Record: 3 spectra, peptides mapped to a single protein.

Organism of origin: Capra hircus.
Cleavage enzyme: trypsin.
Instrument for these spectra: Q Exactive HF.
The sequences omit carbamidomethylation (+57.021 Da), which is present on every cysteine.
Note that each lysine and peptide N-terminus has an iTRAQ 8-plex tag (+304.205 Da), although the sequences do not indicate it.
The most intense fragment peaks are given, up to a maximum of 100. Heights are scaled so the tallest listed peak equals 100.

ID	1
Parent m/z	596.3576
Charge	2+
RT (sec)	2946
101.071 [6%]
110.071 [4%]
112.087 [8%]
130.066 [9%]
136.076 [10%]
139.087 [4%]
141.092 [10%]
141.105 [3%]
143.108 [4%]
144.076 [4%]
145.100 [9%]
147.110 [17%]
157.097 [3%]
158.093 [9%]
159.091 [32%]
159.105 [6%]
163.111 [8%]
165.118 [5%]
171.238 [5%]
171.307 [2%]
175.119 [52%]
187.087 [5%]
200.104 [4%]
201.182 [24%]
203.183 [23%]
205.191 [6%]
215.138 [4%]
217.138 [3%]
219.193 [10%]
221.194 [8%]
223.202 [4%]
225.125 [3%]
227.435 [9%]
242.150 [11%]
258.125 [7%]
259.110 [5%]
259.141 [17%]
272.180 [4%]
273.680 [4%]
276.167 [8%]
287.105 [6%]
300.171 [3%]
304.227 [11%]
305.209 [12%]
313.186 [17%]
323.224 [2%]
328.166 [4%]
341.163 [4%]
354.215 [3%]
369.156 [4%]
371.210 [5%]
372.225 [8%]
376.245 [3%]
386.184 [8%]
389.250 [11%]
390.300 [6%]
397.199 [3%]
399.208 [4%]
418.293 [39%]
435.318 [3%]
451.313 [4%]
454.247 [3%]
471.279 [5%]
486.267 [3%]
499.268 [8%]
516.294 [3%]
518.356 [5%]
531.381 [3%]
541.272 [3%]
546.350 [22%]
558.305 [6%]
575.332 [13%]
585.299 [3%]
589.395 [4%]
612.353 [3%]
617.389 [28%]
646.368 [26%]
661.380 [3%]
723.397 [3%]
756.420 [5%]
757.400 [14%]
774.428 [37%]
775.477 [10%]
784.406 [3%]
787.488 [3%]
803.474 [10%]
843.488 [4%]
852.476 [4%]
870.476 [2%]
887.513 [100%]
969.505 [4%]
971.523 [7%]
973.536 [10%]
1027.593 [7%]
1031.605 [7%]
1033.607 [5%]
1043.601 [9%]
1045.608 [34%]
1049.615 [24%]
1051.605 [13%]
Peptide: LQAWLTR [99%]
Peaks accounted for: imm Q 101.071 | imm R-NH3 112.087 | y1-NH3+ 158.093 | imm W 159.091 | y1+ 175.119 | y2-NH3+ 259.141 | y2+ 276.167 | AWL internal 371.210 | y3-NH3+ 372.225 | QAW internal 386.184 | y3+ 389.250 | a1+ 390.300 | b1+ 418.293 | QAWL internal 499.268 | a2+ 518.356 | b2+ 546.350 | y4-NH3+ 558.305 | y4+ 575.332 | a3+ 589.395 | b3+ 617.389 | y5+ 646.368 | y6-H2O+ 756.420 | y6-NH3+ 757.400 | y6+ 774.428 | a4+ 775.477 | b4+ 803.474

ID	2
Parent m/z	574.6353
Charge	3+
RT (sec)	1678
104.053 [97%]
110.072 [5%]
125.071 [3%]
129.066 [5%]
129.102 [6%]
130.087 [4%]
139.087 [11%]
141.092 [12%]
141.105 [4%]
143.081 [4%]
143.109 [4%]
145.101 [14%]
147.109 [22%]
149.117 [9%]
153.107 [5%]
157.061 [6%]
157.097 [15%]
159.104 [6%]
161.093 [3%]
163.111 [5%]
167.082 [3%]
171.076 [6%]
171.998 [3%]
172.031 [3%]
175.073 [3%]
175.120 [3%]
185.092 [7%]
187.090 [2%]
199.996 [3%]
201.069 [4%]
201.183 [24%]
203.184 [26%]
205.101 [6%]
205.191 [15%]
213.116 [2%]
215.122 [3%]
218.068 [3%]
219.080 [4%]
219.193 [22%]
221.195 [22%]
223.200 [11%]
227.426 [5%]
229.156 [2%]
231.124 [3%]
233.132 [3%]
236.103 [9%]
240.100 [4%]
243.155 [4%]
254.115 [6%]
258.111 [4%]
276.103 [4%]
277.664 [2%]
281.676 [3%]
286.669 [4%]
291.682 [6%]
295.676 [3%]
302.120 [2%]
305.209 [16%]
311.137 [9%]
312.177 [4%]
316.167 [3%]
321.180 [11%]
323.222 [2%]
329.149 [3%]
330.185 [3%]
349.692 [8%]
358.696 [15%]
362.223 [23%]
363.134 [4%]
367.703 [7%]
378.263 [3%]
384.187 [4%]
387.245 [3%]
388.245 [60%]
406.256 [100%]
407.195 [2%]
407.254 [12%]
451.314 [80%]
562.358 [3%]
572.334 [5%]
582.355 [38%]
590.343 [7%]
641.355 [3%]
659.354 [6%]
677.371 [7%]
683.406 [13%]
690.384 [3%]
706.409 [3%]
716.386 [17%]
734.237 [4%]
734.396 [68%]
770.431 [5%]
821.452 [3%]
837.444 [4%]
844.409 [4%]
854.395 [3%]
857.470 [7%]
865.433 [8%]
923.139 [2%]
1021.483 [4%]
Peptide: TPSSGMSSTMK [99%]
Peaks accounted for: imm M 104.053 | PS-CO internal 157.097 | PS-H2O internal 167.082 | PS internal 185.092 | MS-H2O internal 201.069 | MS internal 219.080 | y2++ 291.682 | intact tag 305.209 | SSGM internal 363.134 | a1+ 378.263 | b1+ 406.256 | y1+ 451.314 | a3+ 562.358 | b3-H2O+ 572.334 | y2+ 582.355 | b3+ 590.343 | b4-H2O+ 659.354 | b4+ 677.371 | y3+ 683.406 | b5-H2O+ 716.386 | b5+ 734.396 | y4+ 770.431 | a6+ 837.444 | y5+ 857.470 | b6+ 865.433 | b8-H2O+ 1021.483

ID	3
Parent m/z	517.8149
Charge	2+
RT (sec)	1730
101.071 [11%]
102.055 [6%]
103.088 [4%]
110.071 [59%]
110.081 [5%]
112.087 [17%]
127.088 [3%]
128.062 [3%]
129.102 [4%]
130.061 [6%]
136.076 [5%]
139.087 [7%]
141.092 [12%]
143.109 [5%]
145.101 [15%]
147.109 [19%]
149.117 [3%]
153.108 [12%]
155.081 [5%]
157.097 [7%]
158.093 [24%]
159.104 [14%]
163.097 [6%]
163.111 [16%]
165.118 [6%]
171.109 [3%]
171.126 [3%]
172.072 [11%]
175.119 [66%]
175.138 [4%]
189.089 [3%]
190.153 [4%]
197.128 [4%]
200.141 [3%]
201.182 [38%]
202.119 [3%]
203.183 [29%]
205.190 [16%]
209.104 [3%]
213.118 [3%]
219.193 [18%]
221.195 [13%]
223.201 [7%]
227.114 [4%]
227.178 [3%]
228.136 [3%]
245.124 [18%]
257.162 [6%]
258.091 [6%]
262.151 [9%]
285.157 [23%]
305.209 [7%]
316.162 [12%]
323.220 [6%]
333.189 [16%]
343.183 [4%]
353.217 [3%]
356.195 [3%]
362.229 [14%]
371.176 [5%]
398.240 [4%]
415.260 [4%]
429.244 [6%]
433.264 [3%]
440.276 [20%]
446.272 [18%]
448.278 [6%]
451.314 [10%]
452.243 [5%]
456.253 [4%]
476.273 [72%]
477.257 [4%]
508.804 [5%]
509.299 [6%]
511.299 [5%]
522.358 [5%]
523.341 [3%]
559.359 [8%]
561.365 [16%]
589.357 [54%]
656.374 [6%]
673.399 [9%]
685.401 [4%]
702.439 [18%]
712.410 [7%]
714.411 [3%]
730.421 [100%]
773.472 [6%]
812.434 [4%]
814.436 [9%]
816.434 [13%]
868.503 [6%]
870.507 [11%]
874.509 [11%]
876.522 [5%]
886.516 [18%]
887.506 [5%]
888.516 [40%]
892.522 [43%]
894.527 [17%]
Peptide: GNILASR [99%]
Peaks accounted for: imm R-NH3 112.087 | y1-NH3+ 158.093 | y1+ 175.119 | y2-NH3+ 245.124 | y2+ 262.151 | y3-NH3+ 316.162 | y3+ 333.189 | b1+ 362.229 | y4-NH3+ 429.244 | y4+ 446.272 | a2+ 448.278 | b2+ 476.273 | precursor-H2O++ 508.804 | precursor-NH3++ 509.299 | y5+ 559.359 | a3+ 561.365 | b3+ 589.357 | y6-NH3+ 656.374 | y6+ 673.399 | b4+ 702.439 | b5+ 773.472

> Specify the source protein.
Ubiquitin protein ligase E3 component n-recognin 4 (UBR4, A0A452FNZ8).